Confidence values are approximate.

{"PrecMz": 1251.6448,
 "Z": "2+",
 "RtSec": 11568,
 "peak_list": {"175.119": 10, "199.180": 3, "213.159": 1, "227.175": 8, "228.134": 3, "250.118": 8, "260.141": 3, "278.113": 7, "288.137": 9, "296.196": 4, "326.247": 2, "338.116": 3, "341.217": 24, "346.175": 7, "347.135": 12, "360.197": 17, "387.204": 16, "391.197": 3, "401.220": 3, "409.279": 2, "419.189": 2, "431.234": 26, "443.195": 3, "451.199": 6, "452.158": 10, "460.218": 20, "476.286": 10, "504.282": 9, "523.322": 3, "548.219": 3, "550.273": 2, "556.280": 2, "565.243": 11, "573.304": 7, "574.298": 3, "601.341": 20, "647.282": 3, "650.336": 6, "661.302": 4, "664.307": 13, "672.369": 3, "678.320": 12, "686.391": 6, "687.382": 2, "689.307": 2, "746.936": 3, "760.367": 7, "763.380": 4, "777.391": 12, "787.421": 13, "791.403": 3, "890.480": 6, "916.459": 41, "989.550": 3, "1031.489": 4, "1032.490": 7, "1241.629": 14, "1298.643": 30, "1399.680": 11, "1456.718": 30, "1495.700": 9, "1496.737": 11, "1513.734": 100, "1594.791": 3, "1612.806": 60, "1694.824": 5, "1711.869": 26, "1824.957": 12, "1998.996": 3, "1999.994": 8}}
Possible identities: {"LINYC(pam)LVVGGTGPLDEWGIAGQR": 0.90}
Mods: propionamide on C5
Theoretical neutral mass: 2501.2737 Da
Mass error: +0.5 ppm
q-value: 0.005
Precursor neutral mass: 2501.275 Da
Interpreted peaks:
175.119	y1
360.197	y3
431.234	y4
601.341	y6
787.421	y7
916.459	y8
1031.489	y9
1241.629	y11
1298.643	y12
1399.680	y13
1456.718	y14
1513.734	y15
1612.806	y16
1711.869	y17
1824.957	y18
1998.996	y19
227.175	b2
341.217	b3
504.282	b4
678.320	b5
791.403	b6
890.480	b7
989.550	b8
1594.791	y16-H2O
1694.824	y17-NH3
661.302	b5-NH3
199.180	a2
476.286	a4
213.159	int LV
228.134	int IN
250.118	int NY-CO
260.141	int C(pam)L-CO
278.113	int NY
288.137	int C(pam)L
338.116	int YC(pam)
387.204	int C(pam)LV
391.197	int INY
451.199	int YC(pam)L
452.158	int NYC(pam)
565.243	int INYC(pam)

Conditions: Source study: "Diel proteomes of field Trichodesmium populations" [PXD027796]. Field populations of the nitrogen-fixing cyanobacterium Trichodesmium were sampled over a diel cycle in the subtropical Atlantic to follow day-night oscillations of the proteome. Colonies were collected in biological triplicate at several time points, and the study asks how photosynthesis and nitrogen fixation can occur together during the day. The proteins underwent trypsin digestion. For these measurements the instrument was Q Exactive HF.